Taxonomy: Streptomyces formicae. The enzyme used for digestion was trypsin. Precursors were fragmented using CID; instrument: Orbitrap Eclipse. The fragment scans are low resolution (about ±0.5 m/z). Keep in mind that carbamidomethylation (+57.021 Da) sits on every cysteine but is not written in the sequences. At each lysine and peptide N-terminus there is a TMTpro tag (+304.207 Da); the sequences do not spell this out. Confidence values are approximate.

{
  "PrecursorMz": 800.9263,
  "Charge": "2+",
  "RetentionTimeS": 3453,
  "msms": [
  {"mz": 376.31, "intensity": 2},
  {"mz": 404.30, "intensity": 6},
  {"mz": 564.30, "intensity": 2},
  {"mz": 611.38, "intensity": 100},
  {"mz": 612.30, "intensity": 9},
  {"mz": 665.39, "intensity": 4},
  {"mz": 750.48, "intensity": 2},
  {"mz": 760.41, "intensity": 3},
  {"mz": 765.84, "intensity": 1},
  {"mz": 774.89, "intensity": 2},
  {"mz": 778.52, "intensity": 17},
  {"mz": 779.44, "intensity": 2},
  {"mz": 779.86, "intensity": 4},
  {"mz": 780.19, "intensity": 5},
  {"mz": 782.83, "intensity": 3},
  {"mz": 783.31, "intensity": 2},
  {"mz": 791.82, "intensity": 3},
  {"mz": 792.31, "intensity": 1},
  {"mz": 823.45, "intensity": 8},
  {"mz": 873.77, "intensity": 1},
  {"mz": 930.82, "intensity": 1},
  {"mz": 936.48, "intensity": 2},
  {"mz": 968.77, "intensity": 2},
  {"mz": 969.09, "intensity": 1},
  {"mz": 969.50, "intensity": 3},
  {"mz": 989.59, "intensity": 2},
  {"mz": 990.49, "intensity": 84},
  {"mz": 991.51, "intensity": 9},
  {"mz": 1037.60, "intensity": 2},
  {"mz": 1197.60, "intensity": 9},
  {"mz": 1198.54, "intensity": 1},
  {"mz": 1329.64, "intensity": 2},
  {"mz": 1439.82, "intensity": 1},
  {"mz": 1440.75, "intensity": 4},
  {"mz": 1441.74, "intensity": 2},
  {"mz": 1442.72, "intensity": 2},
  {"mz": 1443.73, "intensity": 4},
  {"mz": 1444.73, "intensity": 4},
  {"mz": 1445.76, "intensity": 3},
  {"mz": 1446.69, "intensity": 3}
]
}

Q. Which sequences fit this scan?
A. VCTIPDPAGNPR, 99%

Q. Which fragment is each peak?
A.
* 611.38 = y6
* 823.45 = y8
* 1197.60 = y11
* 404.30 = b1
* 564.30 = b2
* 665.39 = b3
* 778.52 = b4
* 990.49 = b6
* 1329.64 = b10
* 760.41 = b4-H2O
* 376.31 = a1
* 791.82 = p-H2O 2+
* 612.30 = y6 iso1
* 779.44 = b4 iso1
* 991.51 = b6 iso1
* 1198.54 = y11 iso1

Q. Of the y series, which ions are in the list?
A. y6, y8 and y11.